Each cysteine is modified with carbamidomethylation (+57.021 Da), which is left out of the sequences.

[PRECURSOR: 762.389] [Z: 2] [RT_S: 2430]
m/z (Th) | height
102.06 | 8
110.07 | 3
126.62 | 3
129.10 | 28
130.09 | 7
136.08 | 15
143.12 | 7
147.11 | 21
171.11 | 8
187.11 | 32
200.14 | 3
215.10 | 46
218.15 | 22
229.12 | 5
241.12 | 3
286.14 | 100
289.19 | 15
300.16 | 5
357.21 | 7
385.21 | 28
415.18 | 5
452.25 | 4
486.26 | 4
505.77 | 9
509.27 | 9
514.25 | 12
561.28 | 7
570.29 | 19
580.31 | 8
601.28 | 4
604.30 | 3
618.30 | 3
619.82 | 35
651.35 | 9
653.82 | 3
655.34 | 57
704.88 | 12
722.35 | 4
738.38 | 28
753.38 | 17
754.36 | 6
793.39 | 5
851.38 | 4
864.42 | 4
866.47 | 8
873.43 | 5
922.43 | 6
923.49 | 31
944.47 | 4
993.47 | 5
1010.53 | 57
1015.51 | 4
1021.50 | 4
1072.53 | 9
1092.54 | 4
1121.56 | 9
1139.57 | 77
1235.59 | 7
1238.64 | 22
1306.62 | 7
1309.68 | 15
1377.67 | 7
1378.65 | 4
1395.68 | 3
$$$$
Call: DVAVESGKSAAGYAAK
Chance of being right: 99%
Mods: none | Formula: C65H106N18O24 | Cleavages seen: 15 of 15 | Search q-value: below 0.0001 | Observed mass: 1522.763 Da | Order not fixed by the main ion series: none
Assignments: 102.06 [imm. E]; 129.10 [y1-H2O]; 130.09 [y1-NH3]; 136.08 [imm. Y]; 143.12 [int VA-CO]; 147.11 [y1]; 171.11 [int VA]; 187.11 [a2]; 200.14 [y2-H2O]; 215.10 [b2]; 218.15 [y2]; 229.12 [int VE]; 286.14 [b3]; 289.19 [y3]; 300.16 [int AVE]; 357.21 [a4]; 385.21 [b4]; 452.25 [y4]; 486.26 [a5]; 505.77 [y11^2+]; 509.27 [y5]; 514.25 [b5]; 561.28 [y12-H2O^2+]; 570.29 [y12^2+]; 580.31 [y6]; 601.28 [b6]; 618.30 [b13^2+]; 619.82 [y13^2+]; 651.35 [y7]; 653.82 [b14^2+]; 655.34 [y14^2+]; 704.88 [y15^2+]; 738.38 [y8]; 753.38 [prec-H2O^2+]; 866.47 [y9]; 873.43 [b9]; 923.49 [y10]; 944.47 [b10]; 1010.53 [y11]; 1015.51 [b11]; 1072.53 [b12]; 1121.56 [y12-H2O]; 1139.57 [y12]; 1235.59 [b13]; 1238.64 [y13]; 1306.62 [b14]; 1309.68 [y14]; 1377.67 [b15]

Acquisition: Recorded for this sample: material: tempeh; extract: SDS lysate, S-Trap tryptic peptides. Enzyme used for proteolysis: trypsin. The spectra come from Orbitrap Exploris 480, and fragmentation was by HCD.